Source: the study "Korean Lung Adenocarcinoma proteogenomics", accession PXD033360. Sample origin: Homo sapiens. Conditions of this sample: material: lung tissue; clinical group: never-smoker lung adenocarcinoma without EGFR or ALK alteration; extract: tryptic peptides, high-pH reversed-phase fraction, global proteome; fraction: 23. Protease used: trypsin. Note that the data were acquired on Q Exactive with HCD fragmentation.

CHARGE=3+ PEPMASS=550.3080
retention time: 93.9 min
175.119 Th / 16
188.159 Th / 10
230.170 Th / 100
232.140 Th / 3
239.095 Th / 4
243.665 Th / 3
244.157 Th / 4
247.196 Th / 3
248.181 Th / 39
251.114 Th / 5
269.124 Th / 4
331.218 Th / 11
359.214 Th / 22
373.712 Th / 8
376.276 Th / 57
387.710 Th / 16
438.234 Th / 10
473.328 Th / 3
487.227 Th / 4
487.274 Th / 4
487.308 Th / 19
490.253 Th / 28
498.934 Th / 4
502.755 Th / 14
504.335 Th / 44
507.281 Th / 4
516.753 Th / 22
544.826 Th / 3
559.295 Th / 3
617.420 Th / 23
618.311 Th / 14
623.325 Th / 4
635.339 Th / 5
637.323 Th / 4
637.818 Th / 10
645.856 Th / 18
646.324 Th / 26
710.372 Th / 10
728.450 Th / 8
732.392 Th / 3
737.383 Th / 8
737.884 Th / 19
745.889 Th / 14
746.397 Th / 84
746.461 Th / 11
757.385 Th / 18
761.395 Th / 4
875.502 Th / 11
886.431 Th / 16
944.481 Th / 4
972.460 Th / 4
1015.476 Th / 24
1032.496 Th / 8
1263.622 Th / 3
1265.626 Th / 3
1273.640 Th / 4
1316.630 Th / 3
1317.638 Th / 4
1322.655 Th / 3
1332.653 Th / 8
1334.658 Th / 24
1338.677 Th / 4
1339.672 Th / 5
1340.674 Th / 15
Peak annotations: 230.170 cleaved tag, 244.157 y2-NH3^2+, 331.218 a1, 359.214 b1, 376.276 y1, 387.710 b4^2+, 487.308 y2-NH3, 490.253 b2, 504.335 y2, 516.753 b6^2+, 617.420 y3, 618.311 b3, 637.323 b8^2+, 645.856 y8^2+, 728.450 y4-H2O, 746.461 y4, 757.385 b4-NH3, 875.502 y5, 886.431 b5-NH3, 1015.476 b6-NH3, 1032.496 b6, 1273.640 b8
Leading candidate: [TMT6plex]-EMQREEIQK[TMT6plex]
Assignment confidence: high
Modifications: a TMT 6/10/11-plex tag on the N-terminus and a TMT 6/10/11-plex tag on K9; Precursor error: +0.1 ppm; Backbone bonds with an ion: 8 of 8; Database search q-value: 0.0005